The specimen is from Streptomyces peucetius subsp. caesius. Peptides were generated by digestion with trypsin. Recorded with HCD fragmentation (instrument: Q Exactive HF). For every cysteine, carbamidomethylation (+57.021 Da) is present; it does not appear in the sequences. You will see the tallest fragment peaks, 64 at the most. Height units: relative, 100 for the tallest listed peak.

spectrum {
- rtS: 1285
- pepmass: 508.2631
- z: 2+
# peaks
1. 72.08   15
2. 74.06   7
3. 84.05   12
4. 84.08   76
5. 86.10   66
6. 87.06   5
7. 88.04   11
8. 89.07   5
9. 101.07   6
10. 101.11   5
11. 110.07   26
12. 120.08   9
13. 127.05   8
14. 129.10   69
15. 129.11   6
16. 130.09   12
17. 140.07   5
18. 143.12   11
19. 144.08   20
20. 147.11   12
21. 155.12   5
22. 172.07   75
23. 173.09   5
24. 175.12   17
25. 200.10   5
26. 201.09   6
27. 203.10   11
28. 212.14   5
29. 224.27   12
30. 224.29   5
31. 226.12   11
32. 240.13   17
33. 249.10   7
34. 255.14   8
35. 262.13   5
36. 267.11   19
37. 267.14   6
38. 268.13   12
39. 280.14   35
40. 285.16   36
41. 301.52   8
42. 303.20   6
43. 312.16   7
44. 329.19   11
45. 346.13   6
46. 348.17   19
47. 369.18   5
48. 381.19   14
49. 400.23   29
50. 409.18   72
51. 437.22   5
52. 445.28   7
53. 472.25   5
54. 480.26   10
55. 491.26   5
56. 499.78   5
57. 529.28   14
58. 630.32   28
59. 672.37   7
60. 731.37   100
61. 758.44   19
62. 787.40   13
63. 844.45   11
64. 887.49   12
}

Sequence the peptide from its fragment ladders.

Precursor: m/z 508.2631; charge: 2+; neutral mass: 1014.512 Da.

Beginning at water plus a proton (19.018), read the y ions from the C-terminus:
y1 175.12: +156.10 = R
y3 329.19: +154.07 = a gap that could be G + P
y4 400.23: +71.04 = A
y5 529.28: +129.05 = E
y6 630.32: +101.04 = T
y7 731.37: +101.05 = T
y8 844.45: +113.08 = L/I
Remaining mass between the last y ion and MH+: 171.07 = a gap that could be G + N

Take a proton (1.007) as the start and read the b series from the N-terminus:
b2 172.07: +171.06 = a gap that could be G + N
b3 285.16: +113.09 = L/I

Sequence with mass gaps: [gap 171.06]LTTEA[gap 154.07]R. Read L as L or I.

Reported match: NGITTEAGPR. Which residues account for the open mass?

- NG: calculated 171.064, observed 171.06
- GP: calculated 154.074, observed 154.07
Total: 1014.509 Da calculated, 1014.512 Da from the precursor.

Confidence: 99%
Peak annotations: 175.12 = y1; 329.19 = y3; 400.23 = y4; 529.28 = y5; 630.32 = y6; 731.37 = y7; 844.45 = y8; 172.07 = b2; 285.16 = b3; 255.14 = y2-17; 312.16 = y3-17; 267.14 = b3-18; 268.13 = b3-17; 369.18 = b4-17; 87.06 = a1; 144.08 = a2; 173.09 = int(EA-28); 201.09 = int(EA); 203.10 = int(TT); 226.12 = int(AGP); 74.06 = immonium T; 84.05 = immonium E-18; 86.10 = immonium L/I; 129.11 = immonium R
Probably mixed in: KEALEAAGVK (2+, m/z 508.29): 147.11 = y1; 303.20 = y3; 445.28 = y5; 758.44 = y8; 887.49 = y9